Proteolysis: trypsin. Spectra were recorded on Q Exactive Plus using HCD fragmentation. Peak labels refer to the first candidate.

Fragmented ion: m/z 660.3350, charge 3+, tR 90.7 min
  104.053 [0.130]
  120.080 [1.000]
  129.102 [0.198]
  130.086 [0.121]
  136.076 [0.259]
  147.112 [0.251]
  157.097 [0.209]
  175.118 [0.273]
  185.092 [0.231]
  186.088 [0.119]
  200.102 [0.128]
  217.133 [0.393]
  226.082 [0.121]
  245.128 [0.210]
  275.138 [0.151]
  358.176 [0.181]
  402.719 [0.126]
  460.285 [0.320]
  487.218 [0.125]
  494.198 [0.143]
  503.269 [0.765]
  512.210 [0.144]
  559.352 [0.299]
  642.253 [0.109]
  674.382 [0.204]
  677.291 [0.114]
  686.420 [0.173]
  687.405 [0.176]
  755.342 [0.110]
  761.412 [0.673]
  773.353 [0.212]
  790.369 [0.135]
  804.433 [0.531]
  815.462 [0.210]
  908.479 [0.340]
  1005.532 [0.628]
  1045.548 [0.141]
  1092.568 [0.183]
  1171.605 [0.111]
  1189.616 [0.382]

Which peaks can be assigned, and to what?
120.080 = imm(F) | 157.097 = int(PS-CO) | 175.118 = y1+ | 185.092 = int(PS) | 186.088 = int(NA) | 217.133 = int(PF-CO) | 226.082 = b2-H2O+ | 245.128 = int(PF) | 460.285 = y4+ | 503.269 = y9++ | 512.210 = b5-H2O+ | 559.352 = y5+ | 674.382 = y6+ | 677.291 = b6+ | 761.412 = y7+ | 790.369 = b7+ | 908.479 = y8+ | 1005.532 = y9+ | 1092.568 = y10+ | 1171.605 = y11-H2O+ | 1189.616 = y11+

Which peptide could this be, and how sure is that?
ENANTFLPSPFSDVATLR
How sure: firm

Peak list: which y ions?
y1, y4, y5, y6, y7, y8, y9, y10 and y11.

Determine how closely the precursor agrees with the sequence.
Taking 660.3338 as the calculated m/z, the error equals +1.8 ppm.

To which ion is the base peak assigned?
That's imm(F) at m/z 120.080, in other words the immonium ion of phenylalanine.